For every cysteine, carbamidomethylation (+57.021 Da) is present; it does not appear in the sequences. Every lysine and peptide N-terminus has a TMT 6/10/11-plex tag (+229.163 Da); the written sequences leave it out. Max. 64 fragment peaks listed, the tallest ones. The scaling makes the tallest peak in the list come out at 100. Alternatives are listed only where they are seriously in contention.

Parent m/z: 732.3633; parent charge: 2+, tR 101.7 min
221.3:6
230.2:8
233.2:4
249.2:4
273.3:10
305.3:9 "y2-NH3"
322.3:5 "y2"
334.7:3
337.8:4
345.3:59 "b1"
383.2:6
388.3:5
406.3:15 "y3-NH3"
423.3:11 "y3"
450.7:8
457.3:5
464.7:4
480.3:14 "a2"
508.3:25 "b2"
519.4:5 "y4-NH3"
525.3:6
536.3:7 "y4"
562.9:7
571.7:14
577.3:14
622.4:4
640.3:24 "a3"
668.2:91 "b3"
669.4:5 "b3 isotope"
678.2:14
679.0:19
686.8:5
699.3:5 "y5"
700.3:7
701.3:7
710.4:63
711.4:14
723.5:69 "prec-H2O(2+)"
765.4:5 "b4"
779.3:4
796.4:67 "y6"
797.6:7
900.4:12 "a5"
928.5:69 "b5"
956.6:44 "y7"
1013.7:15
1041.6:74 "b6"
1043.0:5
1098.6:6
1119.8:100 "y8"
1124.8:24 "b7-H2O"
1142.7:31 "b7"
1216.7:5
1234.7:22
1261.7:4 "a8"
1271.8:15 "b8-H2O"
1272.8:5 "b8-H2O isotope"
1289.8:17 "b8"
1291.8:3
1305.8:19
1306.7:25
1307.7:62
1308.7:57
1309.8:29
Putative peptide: DYCPYITFR
Confidence in the match: 0.99
Modifications: only the fixed ones
Monoisotopic mass: 1462.7118 Da
Intensity explained: 62%
Cleavages seen: 8 of 8
Protein match: Hercynylcysteine sulfoxide lyase (PAPYR_1008, A0ABQ8UU57)
Position in protein: 301-309
Observed mass: 1462.712 Da

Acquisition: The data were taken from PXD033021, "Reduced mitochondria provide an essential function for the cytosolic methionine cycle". Origin (species): Paratrimastix pyriformis. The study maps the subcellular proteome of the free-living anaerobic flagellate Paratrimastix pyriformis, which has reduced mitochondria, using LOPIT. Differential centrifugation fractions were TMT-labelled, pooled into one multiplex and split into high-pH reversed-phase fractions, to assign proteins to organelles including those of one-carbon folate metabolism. Experimental condition: material: cells; tmt channels: differential centrifugation subcellular fractions (LOPIT). Proteolytic enzyme: trypsin. Data were collected with CID fragmentation on Orbitrap Fusion. Expect fragment mass errors of up to 0.5 m/z.